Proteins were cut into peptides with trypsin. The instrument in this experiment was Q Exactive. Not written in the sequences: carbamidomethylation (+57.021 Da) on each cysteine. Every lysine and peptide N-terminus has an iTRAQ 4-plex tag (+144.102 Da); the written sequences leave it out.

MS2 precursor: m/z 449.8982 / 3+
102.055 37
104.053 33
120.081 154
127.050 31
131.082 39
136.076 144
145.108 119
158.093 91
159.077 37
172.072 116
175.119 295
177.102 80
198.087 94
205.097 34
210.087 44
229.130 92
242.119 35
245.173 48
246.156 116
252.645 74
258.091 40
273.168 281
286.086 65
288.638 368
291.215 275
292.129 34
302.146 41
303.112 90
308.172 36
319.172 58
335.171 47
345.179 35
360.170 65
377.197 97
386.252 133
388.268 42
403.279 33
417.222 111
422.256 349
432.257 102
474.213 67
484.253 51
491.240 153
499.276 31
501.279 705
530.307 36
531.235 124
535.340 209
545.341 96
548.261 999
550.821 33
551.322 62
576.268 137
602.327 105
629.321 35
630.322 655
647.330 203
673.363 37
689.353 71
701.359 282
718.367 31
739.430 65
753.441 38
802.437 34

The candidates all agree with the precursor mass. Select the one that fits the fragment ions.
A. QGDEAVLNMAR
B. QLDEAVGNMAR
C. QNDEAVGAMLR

Answer: B

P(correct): 0.99
Fragment assignments: y1 175.119; y2 246.156; y3 377.197; y4 491.240; y5 548.261; y6 647.330; y7 718.367; b1 273.168; b2 386.252; b3 501.279; b4 630.322; b5 701.359; y1-NH3 158.093; y2-NH3 229.130; y3-NH3 360.170; y4-NH3 474.213; y5-NH3 531.235; b3-NH3 484.253; a1 245.173; a4 602.327; a5 673.363; int GN 172.072; int GNM 303.112; Imm-E 102.055; Imm-M 104.053; intact tag 145.108